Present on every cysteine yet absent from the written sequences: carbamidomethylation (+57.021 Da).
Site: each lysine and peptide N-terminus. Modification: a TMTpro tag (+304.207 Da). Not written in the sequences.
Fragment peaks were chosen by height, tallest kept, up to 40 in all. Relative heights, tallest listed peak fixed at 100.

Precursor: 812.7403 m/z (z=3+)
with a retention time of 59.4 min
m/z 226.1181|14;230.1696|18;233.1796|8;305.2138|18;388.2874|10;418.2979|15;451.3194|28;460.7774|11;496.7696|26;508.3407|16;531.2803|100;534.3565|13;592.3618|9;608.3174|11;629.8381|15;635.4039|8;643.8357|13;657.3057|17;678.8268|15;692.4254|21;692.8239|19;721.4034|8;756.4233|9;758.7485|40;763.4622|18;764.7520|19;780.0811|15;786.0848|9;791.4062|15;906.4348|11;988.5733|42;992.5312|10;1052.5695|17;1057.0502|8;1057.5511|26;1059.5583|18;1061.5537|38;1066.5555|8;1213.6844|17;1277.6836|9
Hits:
#1 LSSERDS[+79.9663]PGAPQAGTM[+15.9949]K, probability 0.99
Modified residues: phosphorylation on S7 and oxidation on M16
Molecular formula: C86[13C]14H169N24[15N]4O37PS
Calculated monoisotopic mass: 2435.2013 Da
Matched intensity: 69%
Organism: Mus musculus
Order not shown by the fragments: R5-D6, P8-G9, P11-A13, G14-M16
Identified fragments:
531.2803 → b7-98^2+
988.5733 → y7-64
1061.5537 → b7-98
451.3194 → y1
496.7696 → b6^2+
692.4254 → y4-64
692.8239 → b10^2+
763.4622 → y5-64
305.2138 → intact tag
1213.6844 → y10-64
657.3057 → b9^2+
1052.5695 → y7
418.2979 → b1
791.4062 → prec-64^3+
780.0811 → prec-98^3+
226.1181 → internal-PQ
643.8357 → b10-98^2+
534.3565 → y2-64
608.3174 → b9-98^2+
992.5312 → b6
1277.6836 → y10
756.4233 → y4
592.3618 → b3
721.4034 → b4
635.4039 → y3-64

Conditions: Sample source (organism): Mus musculus. Mouse pancreas tissue from a KRAS G12D PanIN model was analysed to study the role of BCKDK and BCKDH complex loss in pancreatic neoplasia. Phosphopeptides were enriched and quantified with TMT 16-plex labelling. Conditions of this sample: material: pancreas tissue; extract: phosphopeptide enrichment (Fe-NTA). The protease used was trypsin. These are HCD spectra acquired on Orbitrap Fusion Lumos.